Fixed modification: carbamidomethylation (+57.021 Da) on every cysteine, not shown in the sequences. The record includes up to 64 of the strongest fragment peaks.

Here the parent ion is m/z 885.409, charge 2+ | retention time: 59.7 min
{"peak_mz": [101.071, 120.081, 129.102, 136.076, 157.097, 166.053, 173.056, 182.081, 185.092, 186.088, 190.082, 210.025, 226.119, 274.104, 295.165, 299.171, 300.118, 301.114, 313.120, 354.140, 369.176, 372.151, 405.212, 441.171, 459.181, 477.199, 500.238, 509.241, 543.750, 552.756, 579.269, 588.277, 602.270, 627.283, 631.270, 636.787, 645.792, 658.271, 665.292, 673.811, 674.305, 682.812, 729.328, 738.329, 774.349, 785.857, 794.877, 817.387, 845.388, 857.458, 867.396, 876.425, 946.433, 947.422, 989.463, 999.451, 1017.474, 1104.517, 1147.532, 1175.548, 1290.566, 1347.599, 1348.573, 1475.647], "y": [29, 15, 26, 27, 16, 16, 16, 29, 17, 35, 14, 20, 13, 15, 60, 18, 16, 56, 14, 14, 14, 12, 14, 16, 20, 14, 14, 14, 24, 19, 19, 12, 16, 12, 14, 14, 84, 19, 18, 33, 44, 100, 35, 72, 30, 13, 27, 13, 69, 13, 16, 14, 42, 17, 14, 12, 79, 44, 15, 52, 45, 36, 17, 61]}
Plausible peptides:
1. SPDGNRFATASADGQIY (firm)
Matched intensity: 72%; Cleavages seen: 13 of 16; Protein's organism: Homo sapiens; Precursor neutral mass: 1768.803 Da; Residues the ladder does not order: S1-P2, G4-R6
Assignments: y1 = 182.08 | y2 = 295.17 | b2 = 185.09 | b3 = 300.12 | b6 = 627.28 | b7 = 774.35 | b8 = 845.39 | b9 = 946.43 | b10 = 1017.47 | b10++ = 509.24 | b11 = 1104.52 | b11++ = 552.76 | b12 = 1175.55 | b12++ = 588.28 | b13 = 1290.57 | b13++ = 645.79 | b14 = 1347.60 | b14++ = 674.31 | b15 = 1475.65 | b15++ = 738.33 | b16++ = 794.88 | y3-H2O = 405.21 | b10-H2O = 999.45 | b10-H2O++ = 500.24 | b11-H2O++ = 543.75 | b12-H2O++ = 579.27 | b13-H2O++ = 636.79 | b14-H2O++ = 665.29 | b15-H2O++ = 729.33 | b16-H2O++ = 785.86 | a2 = 157.10 | int(DG) = 173.06 | int(GQ) = 186.09 | int(SAD) = 274.10 | int(GQI) = 299.17 | int(DGQ) = 301.11 | int(ADGQ) = 372.15 | imm Q = 101.07 | imm F = 120.08 | imm Y = 136.08

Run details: Biological source: Homo sapiens. Sample conditions: material: prefrontal cortex, sarkosyl-insoluble filament extract; clinical group: FTLD-TDP type C; extract: sarkosyl-insoluble, chymotrypsin digest; fraction: 2. The proteins were cleaved with chymotrypsin. MS/MS on Q Exactive Plus, fragmentation by HCD.